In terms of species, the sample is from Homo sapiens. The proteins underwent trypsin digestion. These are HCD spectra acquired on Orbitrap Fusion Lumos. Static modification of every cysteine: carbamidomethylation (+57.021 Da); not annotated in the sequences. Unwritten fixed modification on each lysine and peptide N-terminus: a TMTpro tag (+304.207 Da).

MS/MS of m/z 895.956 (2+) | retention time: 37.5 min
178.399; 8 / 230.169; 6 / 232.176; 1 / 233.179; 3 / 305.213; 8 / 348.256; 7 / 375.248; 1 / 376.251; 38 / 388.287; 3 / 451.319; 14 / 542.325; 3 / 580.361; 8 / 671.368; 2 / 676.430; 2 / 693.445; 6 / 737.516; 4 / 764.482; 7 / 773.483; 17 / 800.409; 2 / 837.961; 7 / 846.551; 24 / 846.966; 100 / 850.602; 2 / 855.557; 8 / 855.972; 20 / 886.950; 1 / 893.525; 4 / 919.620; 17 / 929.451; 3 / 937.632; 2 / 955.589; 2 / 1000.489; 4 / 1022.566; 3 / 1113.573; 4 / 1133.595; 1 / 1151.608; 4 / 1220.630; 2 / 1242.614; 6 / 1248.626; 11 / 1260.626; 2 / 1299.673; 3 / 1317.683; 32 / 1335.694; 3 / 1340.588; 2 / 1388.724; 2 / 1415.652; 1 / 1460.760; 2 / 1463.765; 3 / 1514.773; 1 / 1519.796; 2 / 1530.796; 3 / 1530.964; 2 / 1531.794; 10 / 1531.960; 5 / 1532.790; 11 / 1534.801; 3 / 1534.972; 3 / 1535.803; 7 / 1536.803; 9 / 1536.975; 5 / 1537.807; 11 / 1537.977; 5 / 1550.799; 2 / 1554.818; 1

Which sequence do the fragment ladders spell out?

The precursor m/z of 895.956 at charge 2+ translates to a neutral mass of 1789.897 Da.

y series, reading in from the C-terminus, initial value water plus a proton (19.018):
y1 451.319: +432.301 = K(+304.21)
y2 580.361: +129.042 = E
y3 693.445: +113.084 = L/I
y4 764.482: +71.037 = A
y5 893.525: +129.043 = E
y6 1022.566: +129.041 = E
y7 1151.608: +129.042 = E
y ion 1415.652: +264.044 = an open gap
Spacing between the final y ion and MH+: 375.25 = A with the terminal +304.21

Here is the b series, read from the N-terminus and starting from a proton (1.007):
b1 376.251: +375.244 = A with the terminal +304.21
b ion 1340.588: +964.337 = an open gap
Difference between MH+ less water and the last b ion: 432.31 = K(+304.21)

Putting the steps together: A(264.044 Da)EEEALEK. This is not a full sequence. Read L as L or I.

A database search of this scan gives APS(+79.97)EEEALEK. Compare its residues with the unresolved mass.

PS(+79.97) accounts for the 264.044 gap (calc. 264.051).
Whole peptide: calculated 1789.900 Da, measured 1789.897.

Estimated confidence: 0.99
Ions assigned: 451.319 y1, 580.361 y2, 693.445 y3, 764.482 y4, 893.525 y5, 1022.566 y6, 1151.608 y7, 1415.652 y9, 376.251 b1, 1340.588 b9, 1133.595 y7-H2O, 1220.630 y8-H3PO4, 1317.683 y9-H3PO4, 542.325 b3-H3PO4, 671.368 b4-H3PO4, 800.409 b5-H3PO4, 929.451 b6-H3PO4, 1000.489 b7-H3PO4, 1113.573 b8-H3PO4, 1242.614 b9-H3PO4, 348.256 a1, 846.966 parent-H3PO4^2+, 886.950 parent-H2O^2+, 305.213 whole tag